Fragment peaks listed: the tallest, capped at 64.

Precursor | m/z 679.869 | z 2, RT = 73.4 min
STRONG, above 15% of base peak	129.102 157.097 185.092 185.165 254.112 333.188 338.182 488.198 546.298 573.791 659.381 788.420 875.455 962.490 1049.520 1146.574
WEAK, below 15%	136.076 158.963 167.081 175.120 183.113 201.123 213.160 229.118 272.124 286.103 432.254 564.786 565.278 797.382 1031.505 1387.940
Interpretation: LVPSSSEINVASR (confidence 0.99)
Modified residues: none
Chemical formula: C57H99N17O21
Calculated monoisotopic mass: 1357.7201 Da
Share of listed intensity explained: 89%
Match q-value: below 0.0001
Protein: Essential for maintenance of the cell wall protein 1 (EMW1, P42842)
Position in protein: 485-497
Observed mass: 1357.723 Da
Assigned peaks: PS-CO internal at 157.097 | PS-H2O internal at 167.081 | y1 at 175.120 | PS internal at 185.092 | a2 at 185.165 | b2 at 213.160 | PSS-H2O internal at 254.112 | PSS internal at 272.124 | y3 at 333.188 | y4 at 432.254 | PSSSE internal at 488.198 | y5 at 546.298 | y11-H2O 2+ at 564.786 | y11-NH3 2+ at 565.278 | y11 2+ at 573.791 | y6 at 659.381 | y7 at 788.420 | y8 at 875.455 | y9 at 962.490 | y10-H2O at 1031.505 | y10 at 1049.520 | y11 at 1146.574

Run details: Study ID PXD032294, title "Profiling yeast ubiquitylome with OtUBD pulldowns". The analysed material came from Saccharomyces cerevisiae. The sample: material: whole cell lysate, affinity pulldown eluate; medium: YPD; time: mid-exponential phase. Proteins were cut into peptides with trypsin. Acquisition was done on Q Exactive.